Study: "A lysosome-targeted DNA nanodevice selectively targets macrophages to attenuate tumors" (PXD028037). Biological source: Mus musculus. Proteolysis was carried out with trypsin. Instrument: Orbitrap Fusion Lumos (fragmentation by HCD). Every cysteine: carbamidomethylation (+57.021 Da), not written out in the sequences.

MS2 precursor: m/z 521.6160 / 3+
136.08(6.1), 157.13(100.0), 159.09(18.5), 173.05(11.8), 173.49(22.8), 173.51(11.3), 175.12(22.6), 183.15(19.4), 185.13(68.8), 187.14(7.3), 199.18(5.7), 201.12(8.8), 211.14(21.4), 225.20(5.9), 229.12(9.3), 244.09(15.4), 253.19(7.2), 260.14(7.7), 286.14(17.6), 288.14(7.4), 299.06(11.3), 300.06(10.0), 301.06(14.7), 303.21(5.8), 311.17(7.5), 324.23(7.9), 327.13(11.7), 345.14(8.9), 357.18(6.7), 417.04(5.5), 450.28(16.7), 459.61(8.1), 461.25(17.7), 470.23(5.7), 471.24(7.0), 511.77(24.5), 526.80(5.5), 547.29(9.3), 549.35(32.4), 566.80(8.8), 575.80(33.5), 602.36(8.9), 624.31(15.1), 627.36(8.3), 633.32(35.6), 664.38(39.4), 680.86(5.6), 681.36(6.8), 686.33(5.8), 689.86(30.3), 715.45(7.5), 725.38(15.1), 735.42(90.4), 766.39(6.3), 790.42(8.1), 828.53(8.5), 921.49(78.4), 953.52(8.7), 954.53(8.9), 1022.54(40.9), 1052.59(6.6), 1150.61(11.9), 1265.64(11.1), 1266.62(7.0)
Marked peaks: y1 at 175.12 | y2 at 303.21 | y3 at 450.28 | y4 at 549.35 | y5 at 664.38 | y6 at 735.42 | y7 at 921.49 | y7++ at 461.25 | y8 at 1022.54 | y8++ at 511.77 | y9++ at 547.29 | y10 at 1150.61 | y10++ at 575.80 | y11 at 1265.64 | y11++ at 633.32 | y12++ at 689.86 | y13++ at 725.38 | b2 at 185.13 | y10-H2O++ at 566.80 | y11-H2O++ at 624.31 | y12-H2O++ at 680.86 | a2 at 157.13 | DG internal at 173.05 | LD-CO internal at 201.12 | LD internal at 229.12 | DGA internal at 244.09 | TW-CO internal at 260.14 | LDG internal at 286.14 | TW internal at 288.14 | DGAT internal at 345.14 | ALDG internal at 357.18 | immonium W at 159.09 | y12-H2O++ isotope at 681.36
Top candidate: LALDGATWADVFKR
Match probability: 99%
Elemental formula: C72H111N19O20
Monoisotopic mass: 1561.8253 Da
Precursor error: +0.6 ppm
Backbone bonds with an ion: 13 of 13
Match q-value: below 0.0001
Precursor neutral mass: 1561.826 Da
Residues whose order the peaks leave open: none